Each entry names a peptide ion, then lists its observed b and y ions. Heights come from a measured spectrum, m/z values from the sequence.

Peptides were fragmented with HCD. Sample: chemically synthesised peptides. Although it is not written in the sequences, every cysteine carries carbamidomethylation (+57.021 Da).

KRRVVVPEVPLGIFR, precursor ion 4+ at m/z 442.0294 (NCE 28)
ion at 175.119, 0.02 y1
ion at 218.139, 0.01 y3²⁺
ion at 279.192, 0.02 b7³⁺
ion at 322.187, 0.04 y2
ion at 351.719, 0.37 y6²⁺
ion at 355.229, 0.01 b9³⁺
ion at 369.758, 0.03 b6²⁺
ion at 387.580, 0.01 b10³⁺
ion at 401.253, 0.01 y7²⁺
ion at 418.285, 0.01 b7²⁺
ion at 425.275, 0.01 b11³⁺
ion at 435.271, 0.03 y3
ion at 482.806, 0.79 b8²⁺
ion at 492.293, 0.43 y4
ion at 494.305, 0.02 y13³⁺
ion at 532.340, 1.00 b9²⁺
ion at 580.867, 0.01 b10²⁺
ion at 605.377, 0.15 y5
ion at 637.409, 0.02 b11²⁺
ion at 665.919, 0.03 b12²⁺
ion at 702.430, 0.18 y6
ion at 964.605, 0.01 b8

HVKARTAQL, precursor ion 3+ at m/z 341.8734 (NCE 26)
ion at 132.102, 0.45 y1
ion at 237.135, 0.39 b2
ion at 330.195, 0.13 y6²⁺
ion at 347.211, 0.12 b6²⁺
ion at 382.730, 0.82 b7²⁺
ion at 446.759, 1.00 b8²⁺

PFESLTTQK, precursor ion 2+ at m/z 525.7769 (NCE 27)
ion at 147.113, 0.25 y1
ion at 245.128, 0.54 b2
ion at 275.171, 0.07 y2
ion at 374.171, 0.27 b3
ion at 376.219, 0.09 y3
ion at 461.203, 0.09 b4
ion at 477.267, 0.21 y4
ion at 574.287, 0.08 b5
ion at 590.351, 0.12 y5
ion at 675.335, 0.07 b6
ion at 677.383, 0.36 y6
ion at 806.425, 1.00 y7
ion at 953.494, 0.56 y8

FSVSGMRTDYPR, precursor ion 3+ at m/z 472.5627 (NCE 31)
ion at 175.119, 0.13 y1
ion at 235.108, 0.13 b2
ion at 272.172, 0.04 y2
ion at 404.209, 0.01 y6²⁺
ion at 435.235, 0.32 y3
ion at 469.729, 0.01 y7²⁺
ion at 498.240, 0.12 y8²⁺
ion at 541.756, 0.63 y9²⁺
ion at 550.262, 0.02 y4
ion at 591.290, 0.79 y10²⁺
ion at 634.806, 1.00 y11²⁺
ion at 651.310, 0.03 y5
ion at 1082.505, 0.01 y9

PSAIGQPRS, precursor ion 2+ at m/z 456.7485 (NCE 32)
ion at 106.050, 0.01 y1
ion at 185.092, 0.23 b2
ion at 256.129, 0.28 b3
ion at 262.151, 0.01 y2
ion at 329.188, 0.01 y6²⁺
ion at 359.204, 0.13 y3
ion at 369.213, 0.04 b4
ion at 404.227, 0.01 b8²⁺
ion at 408.222, 0.01 y8²⁺
ion at 426.235, 0.01 b5
ion at 487.262, 0.05 y4
ion at 544.284, 0.71 y5
ion at 554.293, 0.01 b6
ion at 657.368, 0.40 y6
ion at 728.405, 0.63 y7
ion at 815.437, 1.00 y8

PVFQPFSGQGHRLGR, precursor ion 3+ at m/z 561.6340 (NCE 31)
ion at 175.119, 0.06 y1
ion at 197.128, 0.32 b2
ion at 344.197, 0.10 b3
ion at 440.747, 0.01 y8²⁺
ion at 472.255, 0.08 b4
ion at 484.263, 0.04 y9²⁺
ion at 557.797, 0.06 y10²⁺
ion at 606.323, 1.00 y11²⁺
ion at 670.353, 0.20 y12²⁺
ion at 743.887, 0.87 y13²⁺
ion at 793.421, 0.29 y14²⁺

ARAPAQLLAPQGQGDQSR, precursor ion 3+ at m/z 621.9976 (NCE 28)
ion at 175.119, 0.02 y1
ion at 262.151, 0.01 y2
ion at 298.169, 0.07 b6²⁺
ion at 354.711, 0.39 b7²⁺
ion at 390.210, 0.07 y3
ion at 411.253, 0.22 b8²⁺
ion at 438.202, 0.02 y8²⁺
ion at 446.772, 0.10 b9²⁺
ion at 467.272, 0.02 b5
ion at 486.728, 1.00 y9²⁺
ion at 505.237, 0.02 y4
ion at 522.247, 0.17 y10²⁺
ion at 562.258, 0.10 y5
ion at 595.331, 0.22 b6
ion at 690.317, 0.05 y6
ion at 708.415, 0.43 b7
ion at 747.338, 0.27 y7
ion at 821.499, 0.19 b8
ion at 875.397, 0.07 y8
ion at 892.536, 0.56 b9
ion at 972.449, 0.89 y9
ion at 1043.486, 0.16 y10
ion at 1156.571, 0.02 y11

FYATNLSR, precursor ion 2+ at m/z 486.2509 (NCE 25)
ion at 175.119, 0.02 y1
ion at 245.143, 0.01 y4²⁺
ion at 262.151, 0.04 y2
ion at 295.666, 0.01 y5²⁺
ion at 311.139, 0.34 b2
ion at 331.185, 0.01 y6²⁺
ion at 375.235, 0.03 y3
ion at 382.176, 0.06 b3
ion at 412.717, 0.03 y7²⁺
ion at 483.224, 0.01 b4
ion at 489.278, 0.08 y4
ion at 590.326, 0.24 y5
ion at 597.267, 0.01 b5
ion at 661.363, 1.00 y6
ion at 710.351, 0.01 b6
ion at 797.383, 0.01 b7
ion at 824.426, 0.12 y7

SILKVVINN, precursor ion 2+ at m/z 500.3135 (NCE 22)
ion at 133.061, 0.52 y1
ion at 201.123, 0.57 b2
ion at 247.104, 0.53 y2
ion at 314.207, 0.07 b3
ion at 360.188, 0.24 y3
ion at 377.265, 0.01 b7²⁺
ion at 400.255, 0.03 y7²⁺
ion at 434.287, 0.05 b8²⁺
ion at 442.302, 0.03 b4
ion at 456.797, 0.01 y8²⁺
ion at 459.256, 0.05 y4
ion at 541.371, 0.12 b5
ion at 558.325, 0.04 y5
ion at 640.439, 0.46 b6
ion at 686.420, 0.16 y6
ion at 753.523, 0.65 b7
ion at 799.504, 1.00 y7
ion at 867.566, 0.36 b8

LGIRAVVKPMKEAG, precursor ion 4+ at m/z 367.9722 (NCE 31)
ion at 147.076, 0.16 y2
ion at 171.113, 0.07 b2
ion at 316.657, 0.90 y6²⁺
ion at 380.705, 0.10 y7²⁺
ion at 404.214, 0.35 y4
ion at 433.592, 0.05 y12³⁺
ion at 440.298, 0.05 b4
ion at 452.599, 0.65 y13³⁺
ion at 535.254, 0.23 y5
ion at 597.381, 0.39 b11²⁺
ion at 632.307, 1.00 y6
ion at 760.402, 0.09 y7

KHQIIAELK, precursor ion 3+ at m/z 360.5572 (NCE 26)
ion at 133.584, 0.01 b2²⁺
ion at 147.113, 0.34 y1
ion at 197.614, 0.07 b3²⁺
ion at 230.642, 0.04 y4²⁺
ion at 254.156, 0.12 b4²⁺
ion at 260.197, 0.82 y2
ion at 266.161, 0.11 b2
ion at 287.184, 0.04 y5²⁺
ion at 310.698, 0.03 b5²⁺
ion at 343.726, 0.01 y6²⁺
ion at 346.216, 0.01 b6²⁺
ion at 389.239, 0.12 y3
ion at 394.220, 0.26 b3
ion at 410.737, 0.02 b7²⁺
ion at 460.277, 1.00 y4
ion at 476.285, 0.02 y8²⁺
ion at 507.304, 0.22 b4
ion at 573.361, 0.29 y5
ion at 620.388, 0.01 b5
ion at 686.445, 0.02 y6
ion at 691.425, 0.02 b6
ion at 814.503, 0.01 y7
ion at 820.468, 0.02 b7